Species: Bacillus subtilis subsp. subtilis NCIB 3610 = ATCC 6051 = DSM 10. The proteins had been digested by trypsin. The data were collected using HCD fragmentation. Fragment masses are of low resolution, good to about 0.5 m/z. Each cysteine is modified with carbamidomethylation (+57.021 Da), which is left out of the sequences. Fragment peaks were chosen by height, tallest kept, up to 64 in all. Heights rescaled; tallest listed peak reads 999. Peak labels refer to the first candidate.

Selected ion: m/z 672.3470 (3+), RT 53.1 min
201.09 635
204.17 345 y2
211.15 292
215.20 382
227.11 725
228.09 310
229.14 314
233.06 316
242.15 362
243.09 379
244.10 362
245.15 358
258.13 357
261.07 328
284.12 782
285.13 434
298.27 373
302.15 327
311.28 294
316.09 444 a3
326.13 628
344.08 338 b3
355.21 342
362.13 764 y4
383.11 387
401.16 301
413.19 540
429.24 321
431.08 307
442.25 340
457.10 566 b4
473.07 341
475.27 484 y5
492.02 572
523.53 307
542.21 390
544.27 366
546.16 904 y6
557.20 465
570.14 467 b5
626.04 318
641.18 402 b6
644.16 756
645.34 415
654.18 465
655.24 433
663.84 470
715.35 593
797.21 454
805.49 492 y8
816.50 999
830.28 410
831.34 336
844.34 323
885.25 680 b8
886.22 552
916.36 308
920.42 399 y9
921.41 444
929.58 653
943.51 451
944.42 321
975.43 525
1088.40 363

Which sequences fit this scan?
M[Oxidation]PVLIAEDPLDCVAIGTGK
Estimated probability: 99%

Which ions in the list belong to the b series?
b3, b4, b5, b6 and b8.

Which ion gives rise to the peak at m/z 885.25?
The signal at m/z 885.25 corresponds to b8, namely the first 8 residues (MPVLIAED), charge 1+.